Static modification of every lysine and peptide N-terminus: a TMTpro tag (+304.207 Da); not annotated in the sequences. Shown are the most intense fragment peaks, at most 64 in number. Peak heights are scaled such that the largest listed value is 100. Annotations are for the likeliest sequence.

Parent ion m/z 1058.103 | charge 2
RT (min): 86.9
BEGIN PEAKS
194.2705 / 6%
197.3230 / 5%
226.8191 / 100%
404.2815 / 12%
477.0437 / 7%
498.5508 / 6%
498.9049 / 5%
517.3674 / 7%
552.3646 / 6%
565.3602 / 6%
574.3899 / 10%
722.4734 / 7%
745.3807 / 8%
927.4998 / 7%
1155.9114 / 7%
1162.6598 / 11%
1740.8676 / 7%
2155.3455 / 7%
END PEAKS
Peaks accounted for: 552.3646 y(2) +TK, 722.4734 y(4) +AV, 1162.6598 y(8), 404.2815 b(1) +V, 517.3674 b(2) +L, 574.3899 b(3) +G
Possible identities:
#1 VLGMTFPEVDAVTK, probability 0.90
Monoisotopic mass: 2114.1943 Da
Backbone bonds with an ion: 6 of 13
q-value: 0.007
Residues whose order the peaks leave open: M4-F6, P7-D10, A11-V12, T13-K14

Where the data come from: The material is from Bdellovibrio bacteriovorus HD100. The sample: strain: HD100 and K-12 MG1655; material: cell pellet; genotype: wild type; medium: Ca/HEPES buffer. Protein cleavage by trypsin. Instrument | Orbitrap Fusion Lumos.